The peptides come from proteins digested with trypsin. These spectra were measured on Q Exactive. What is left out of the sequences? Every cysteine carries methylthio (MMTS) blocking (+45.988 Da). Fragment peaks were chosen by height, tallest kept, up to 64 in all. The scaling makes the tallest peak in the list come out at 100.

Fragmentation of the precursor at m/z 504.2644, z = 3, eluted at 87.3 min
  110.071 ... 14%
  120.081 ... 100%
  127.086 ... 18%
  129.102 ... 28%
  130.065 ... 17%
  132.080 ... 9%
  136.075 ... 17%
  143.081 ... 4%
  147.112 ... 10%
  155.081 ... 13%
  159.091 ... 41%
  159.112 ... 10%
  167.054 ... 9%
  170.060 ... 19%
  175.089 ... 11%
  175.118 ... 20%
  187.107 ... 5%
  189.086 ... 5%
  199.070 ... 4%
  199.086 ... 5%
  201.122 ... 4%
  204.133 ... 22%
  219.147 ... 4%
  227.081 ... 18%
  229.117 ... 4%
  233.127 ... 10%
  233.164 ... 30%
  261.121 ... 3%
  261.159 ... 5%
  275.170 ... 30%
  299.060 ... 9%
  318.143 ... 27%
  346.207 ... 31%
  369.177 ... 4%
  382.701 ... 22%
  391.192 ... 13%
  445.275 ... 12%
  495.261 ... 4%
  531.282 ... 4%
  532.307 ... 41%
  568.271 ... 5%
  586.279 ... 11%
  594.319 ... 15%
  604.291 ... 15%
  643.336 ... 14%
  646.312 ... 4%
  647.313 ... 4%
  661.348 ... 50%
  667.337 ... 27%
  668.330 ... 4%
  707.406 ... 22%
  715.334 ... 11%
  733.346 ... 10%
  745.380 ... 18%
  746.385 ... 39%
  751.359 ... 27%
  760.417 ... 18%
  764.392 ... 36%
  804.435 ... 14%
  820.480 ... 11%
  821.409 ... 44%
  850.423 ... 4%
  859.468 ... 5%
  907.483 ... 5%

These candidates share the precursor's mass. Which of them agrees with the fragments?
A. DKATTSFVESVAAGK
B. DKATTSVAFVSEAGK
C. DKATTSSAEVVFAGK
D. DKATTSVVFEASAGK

DKATTSFVESVAAGK, option A. b and y ions that find a matching peak: 12 for A, 5 for B, 6 for C and 5 for D.

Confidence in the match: 0.99
Peak annotations:
immonium F 120.081
y(7) 661.348
y(6) 532.307
y(4) 346.207
y(3) 275.170
y(1)-H2O 129.102
b(7) 751.359
y(2) 204.133
y(8) 760.417
b(6) 604.291
y(7)-H2O 643.336
y(5) 445.275
b(6)-H2O 586.279
y(1) 147.112
b(7)-H2O 733.346
y(9) 907.483
y(2)-NH3 187.107
b(8) 850.423